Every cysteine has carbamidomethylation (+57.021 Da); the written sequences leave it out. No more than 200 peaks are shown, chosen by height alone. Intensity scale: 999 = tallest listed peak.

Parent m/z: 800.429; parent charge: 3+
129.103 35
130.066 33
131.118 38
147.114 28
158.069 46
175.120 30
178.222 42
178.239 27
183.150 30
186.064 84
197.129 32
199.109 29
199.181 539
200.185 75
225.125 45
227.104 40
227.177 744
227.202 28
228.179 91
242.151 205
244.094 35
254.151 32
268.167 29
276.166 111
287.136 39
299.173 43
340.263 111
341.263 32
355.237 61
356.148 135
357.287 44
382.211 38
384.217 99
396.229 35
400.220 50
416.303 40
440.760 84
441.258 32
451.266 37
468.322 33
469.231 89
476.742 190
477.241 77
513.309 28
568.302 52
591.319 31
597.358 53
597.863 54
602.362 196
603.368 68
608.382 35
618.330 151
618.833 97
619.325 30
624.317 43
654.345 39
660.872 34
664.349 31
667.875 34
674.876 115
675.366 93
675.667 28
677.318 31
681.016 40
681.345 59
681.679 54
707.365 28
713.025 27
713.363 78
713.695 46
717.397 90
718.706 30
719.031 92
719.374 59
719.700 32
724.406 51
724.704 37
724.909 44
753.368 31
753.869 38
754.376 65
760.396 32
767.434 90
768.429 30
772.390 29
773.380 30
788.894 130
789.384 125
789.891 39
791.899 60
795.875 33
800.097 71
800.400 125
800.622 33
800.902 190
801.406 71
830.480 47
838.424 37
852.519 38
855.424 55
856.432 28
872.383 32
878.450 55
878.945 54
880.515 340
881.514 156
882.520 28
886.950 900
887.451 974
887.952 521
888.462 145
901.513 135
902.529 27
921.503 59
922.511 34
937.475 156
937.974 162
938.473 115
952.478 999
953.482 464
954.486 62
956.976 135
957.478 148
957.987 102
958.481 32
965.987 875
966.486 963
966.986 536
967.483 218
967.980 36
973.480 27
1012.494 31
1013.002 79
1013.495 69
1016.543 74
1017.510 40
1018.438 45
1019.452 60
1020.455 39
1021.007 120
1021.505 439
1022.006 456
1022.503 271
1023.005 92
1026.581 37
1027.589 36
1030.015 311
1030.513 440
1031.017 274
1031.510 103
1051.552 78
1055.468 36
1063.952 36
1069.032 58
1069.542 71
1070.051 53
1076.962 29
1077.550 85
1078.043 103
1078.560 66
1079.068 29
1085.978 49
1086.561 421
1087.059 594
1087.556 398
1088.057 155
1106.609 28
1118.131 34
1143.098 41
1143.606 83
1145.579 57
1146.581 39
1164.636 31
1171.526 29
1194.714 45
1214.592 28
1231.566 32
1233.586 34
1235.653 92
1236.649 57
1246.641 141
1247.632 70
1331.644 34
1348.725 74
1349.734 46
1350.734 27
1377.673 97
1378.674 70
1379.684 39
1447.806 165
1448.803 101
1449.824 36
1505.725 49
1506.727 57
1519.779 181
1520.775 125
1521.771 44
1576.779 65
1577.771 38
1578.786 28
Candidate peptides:
* GRPVPM[Oxidation]LIPEELVPTYSLDTR (90%)
Modifications: oxidation on M6
Chemical formula: C107H175N27O33S
Calculated mass: 2398.2566 Da
Matched intensity: 21%
Precursor neutral mass: 2398.265 Da
Marked peaks: y8 (952.478) | y8 13C (953.482) | b8 (880.515) | y8++ (476.742) | y13 (1519.779) | b13 (1447.806) | b8 13C (881.514) | b11++ (618.330) | int(PEE) (356.148) | y13 13C (1520.775) | b12++ (674.876) | y2 (276.166) | b13 13C (1448.803) | b7++ (384.217) | b11++ 13C (618.833) | b11 (1235.653) | b7 (767.434) | int(IPEE) (469.231) | b8++ (440.760) | y9 (1051.552) | y8++ 13C (477.241) | b12 (1348.725) | y6 (754.376) | y8 13C2 (954.486) | b11 13C (1236.649) | y7 (855.424) | int(PEELV) (568.302) | b13++ (724.406) | b12 13C (1349.734) | y13 13C2 (1521.771) | b13++ 13C (724.909) | b6 (654.345) | a8 (852.519) | y13++ (760.396) | b8++ 13C (441.258) | y5 (591.319) | int(PTYSLD) (677.318) | y10 (1164.636) | y1 (175.120) | y7 13C (856.432) | b10 (1106.609) | b8 13C2 (882.520) | b12 13C2 (1350.734)
Likely also present: ILLQGTPVAQMTEDAIDGERLK, charge 3, m/z 800.10; its peaks: y1 (147.114) | b2 (227.177) | b3 (340.263) | y3 (416.303) | b4 (468.322) | y5 (602.362) | y6 (717.397) | y7 (830.480) | y8 (901.513) | y9 (1016.543) | y10 (1145.579) | y11 (1246.641) | y12 (1377.673) | y14 (1576.779)

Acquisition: The peptides result from digestion with trypsin. Which instrument and fragmentation? Orbitrap Fusion Lumos and HCD.